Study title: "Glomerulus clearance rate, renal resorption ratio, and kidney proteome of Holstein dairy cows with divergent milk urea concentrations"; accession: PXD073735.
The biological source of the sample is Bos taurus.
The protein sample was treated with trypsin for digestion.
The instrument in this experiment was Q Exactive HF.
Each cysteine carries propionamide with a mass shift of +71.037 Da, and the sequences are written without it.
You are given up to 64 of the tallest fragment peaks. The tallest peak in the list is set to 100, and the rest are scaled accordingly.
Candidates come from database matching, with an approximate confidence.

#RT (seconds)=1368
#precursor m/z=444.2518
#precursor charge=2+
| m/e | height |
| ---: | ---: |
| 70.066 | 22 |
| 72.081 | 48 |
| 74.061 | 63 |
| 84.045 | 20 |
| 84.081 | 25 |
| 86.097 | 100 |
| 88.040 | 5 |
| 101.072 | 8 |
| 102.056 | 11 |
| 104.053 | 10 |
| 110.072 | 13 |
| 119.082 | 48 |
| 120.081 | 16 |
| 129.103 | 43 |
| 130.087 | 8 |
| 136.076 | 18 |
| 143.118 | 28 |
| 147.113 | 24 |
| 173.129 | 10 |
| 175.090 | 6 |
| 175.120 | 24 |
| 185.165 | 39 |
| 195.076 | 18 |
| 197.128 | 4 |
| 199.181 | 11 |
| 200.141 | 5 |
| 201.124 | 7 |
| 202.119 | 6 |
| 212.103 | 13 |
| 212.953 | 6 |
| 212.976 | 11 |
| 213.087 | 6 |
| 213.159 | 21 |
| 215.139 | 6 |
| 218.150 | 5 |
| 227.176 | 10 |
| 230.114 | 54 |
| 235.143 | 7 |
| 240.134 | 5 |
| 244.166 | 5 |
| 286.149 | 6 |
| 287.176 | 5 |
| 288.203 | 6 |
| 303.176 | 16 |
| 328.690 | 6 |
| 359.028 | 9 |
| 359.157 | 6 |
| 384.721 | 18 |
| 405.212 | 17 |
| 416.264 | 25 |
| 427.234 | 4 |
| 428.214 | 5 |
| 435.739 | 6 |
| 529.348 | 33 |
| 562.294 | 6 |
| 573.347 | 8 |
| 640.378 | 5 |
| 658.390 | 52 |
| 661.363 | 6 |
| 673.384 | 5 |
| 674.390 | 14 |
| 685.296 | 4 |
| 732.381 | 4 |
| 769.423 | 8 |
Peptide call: TQELLQR - confident
Modified residues: none; Formula: C37H66N12O13; Theoretical neutral mass: 886.4872 Da; Precursor mass error: +2.0 ppm; Matched intensity: 47%; Cleavages seen: 5 of 6; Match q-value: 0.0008; Measured neutral mass: 886.489 Da; Order taken from the database: T1-Q2
Assigned peaks:
* 175.120 = y1
* 303.176 = y2
* 416.264 = y3
* 529.348 = y4
* 658.390 = y5
* 230.114 = b2
* 359.157 = b3
* 286.149 = y2-NH3
* 640.378 = y5-H2O
* 769.423 = y6-NH3
* 384.721 = y6-H2O²⁺
* 212.103 = b2-H2O
* 213.087 = b2-NH3
* 74.061 = a1
* 202.119 = a2
* 435.739 = p-NH3²⁺
* 199.181 = internal LL-CO
* 227.176 = internal LL
* 84.045 = imm. E-H2O
* 86.097 = imm. L/I
* 101.072 = imm. Q
* 102.056 = imm. E